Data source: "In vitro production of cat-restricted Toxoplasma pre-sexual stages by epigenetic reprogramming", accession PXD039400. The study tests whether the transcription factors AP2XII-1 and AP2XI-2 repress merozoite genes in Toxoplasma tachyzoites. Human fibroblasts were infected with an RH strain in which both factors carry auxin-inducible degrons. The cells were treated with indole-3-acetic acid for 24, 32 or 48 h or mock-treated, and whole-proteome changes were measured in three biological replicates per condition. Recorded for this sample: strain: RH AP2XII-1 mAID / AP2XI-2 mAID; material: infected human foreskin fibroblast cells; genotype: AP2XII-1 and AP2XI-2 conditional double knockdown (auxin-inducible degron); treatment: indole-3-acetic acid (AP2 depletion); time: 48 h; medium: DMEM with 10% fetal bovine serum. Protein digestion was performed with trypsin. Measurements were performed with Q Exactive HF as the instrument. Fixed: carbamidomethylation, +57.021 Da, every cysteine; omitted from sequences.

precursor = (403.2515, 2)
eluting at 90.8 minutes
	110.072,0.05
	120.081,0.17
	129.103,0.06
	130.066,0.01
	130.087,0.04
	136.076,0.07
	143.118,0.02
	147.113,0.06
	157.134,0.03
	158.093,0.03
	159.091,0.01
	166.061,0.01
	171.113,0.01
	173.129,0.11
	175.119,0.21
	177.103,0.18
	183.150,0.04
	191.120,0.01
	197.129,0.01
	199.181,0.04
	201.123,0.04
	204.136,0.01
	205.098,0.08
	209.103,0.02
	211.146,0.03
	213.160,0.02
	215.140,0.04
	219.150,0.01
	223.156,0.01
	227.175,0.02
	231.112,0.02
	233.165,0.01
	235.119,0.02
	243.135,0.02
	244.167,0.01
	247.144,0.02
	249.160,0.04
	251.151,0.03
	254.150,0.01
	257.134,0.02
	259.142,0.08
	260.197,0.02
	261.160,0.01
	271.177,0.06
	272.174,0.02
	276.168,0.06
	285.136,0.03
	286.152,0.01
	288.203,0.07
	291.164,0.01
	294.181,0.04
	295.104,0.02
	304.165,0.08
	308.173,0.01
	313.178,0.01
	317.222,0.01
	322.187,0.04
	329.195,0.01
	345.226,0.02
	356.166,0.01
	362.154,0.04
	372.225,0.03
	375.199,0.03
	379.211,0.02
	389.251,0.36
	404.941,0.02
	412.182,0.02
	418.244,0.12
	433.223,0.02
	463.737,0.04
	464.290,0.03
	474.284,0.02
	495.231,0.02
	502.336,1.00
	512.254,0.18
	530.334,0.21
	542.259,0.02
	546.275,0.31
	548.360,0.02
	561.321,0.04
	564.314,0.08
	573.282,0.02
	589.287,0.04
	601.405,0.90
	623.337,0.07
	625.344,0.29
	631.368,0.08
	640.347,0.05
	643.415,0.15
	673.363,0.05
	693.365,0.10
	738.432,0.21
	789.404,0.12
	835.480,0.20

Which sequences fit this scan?
GFVLITR
Conf.: confident, 99%
Close rivals: none close

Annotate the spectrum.
502.336 y4+, 601.405 y5+, 389.251 y3+, 175.119 y1+, 530.334 b5+, 177.103 a2+, 120.081 imm F, 304.165 b3+, 259.142 y2-NH3+, 205.098 b2+, 276.168 y2+, 199.181 internal-LI-CO, 215.140 internal-IT, 158.093 y1-NH3+, 372.225 y3-NH3+, 227.175 internal-LI, 213.160 internal-VL, 247.144 internal-FV, 197.129 internal-IT-H2O, 219.150 internal-FV-CO

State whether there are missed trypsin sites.
No site was missed.